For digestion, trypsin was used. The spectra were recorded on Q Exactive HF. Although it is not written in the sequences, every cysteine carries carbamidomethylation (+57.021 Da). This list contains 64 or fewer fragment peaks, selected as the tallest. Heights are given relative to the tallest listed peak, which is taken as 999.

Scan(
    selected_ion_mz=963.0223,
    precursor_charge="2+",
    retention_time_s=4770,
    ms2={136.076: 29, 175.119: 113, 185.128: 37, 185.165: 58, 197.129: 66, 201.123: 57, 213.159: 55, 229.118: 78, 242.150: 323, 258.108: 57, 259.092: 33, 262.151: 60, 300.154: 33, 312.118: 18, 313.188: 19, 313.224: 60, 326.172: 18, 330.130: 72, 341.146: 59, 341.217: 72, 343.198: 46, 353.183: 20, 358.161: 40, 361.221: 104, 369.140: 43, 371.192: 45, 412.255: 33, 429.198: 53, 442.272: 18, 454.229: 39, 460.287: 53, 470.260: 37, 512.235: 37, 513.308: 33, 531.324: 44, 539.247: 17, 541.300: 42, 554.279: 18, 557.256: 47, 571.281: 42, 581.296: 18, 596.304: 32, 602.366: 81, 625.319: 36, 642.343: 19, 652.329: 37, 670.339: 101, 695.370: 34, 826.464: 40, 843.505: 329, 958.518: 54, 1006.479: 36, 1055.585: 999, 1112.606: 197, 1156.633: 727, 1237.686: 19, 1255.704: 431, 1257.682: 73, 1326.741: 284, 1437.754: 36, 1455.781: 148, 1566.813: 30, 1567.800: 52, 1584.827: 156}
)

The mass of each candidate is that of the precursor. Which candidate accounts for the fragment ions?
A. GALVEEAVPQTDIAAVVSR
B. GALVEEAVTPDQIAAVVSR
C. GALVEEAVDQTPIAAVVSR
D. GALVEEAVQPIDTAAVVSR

Option B: GALVEEAVTPDQIAAVVSR. Matches among the b and y ions: 15 for A, 18 for B, 15 for C and 15 for D.

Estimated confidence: confident
Explained peaks:
- y10, 1055.585
- y11, 1156.633
- y12, 1255.704
- y8, 843.505
- b3, 242.150
- y13, 1326.741
- y15, 1584.827
- y14, 1455.781
- y1, 175.119
- y3, 361.221
- b7, 670.339
- y6, 602.366
- int VE, 229.118
- b4, 341.217
- int EEA, 330.130
- y2, 262.151
- a4, 313.224
- int PDQ, 341.146
- int LV-CO, 185.165
- int VT, 201.123
- int LV, 213.159
- y9, 958.518
- int VEEA, 429.198
- y4, 460.287
- y15-NH3, 1567.800
- y5, 531.324
- int VEE, 358.161
- int PDQI, 454.229
- b5, 470.260
- b7-H2O, 652.329
- int AL, 185.128
- y14-H2O, 1437.754
- int EE, 259.092
- int EAV, 300.154
- y5-H2O, 513.308
- int PDQIAA, 596.304
- y15-H2O, 1566.813
- a7, 642.343
- y12-H2O, 1237.686
- int QIA, 313.188
- y4-H2O, 442.272
- b6-H2O, 581.296
- int EEA-H2O, 312.118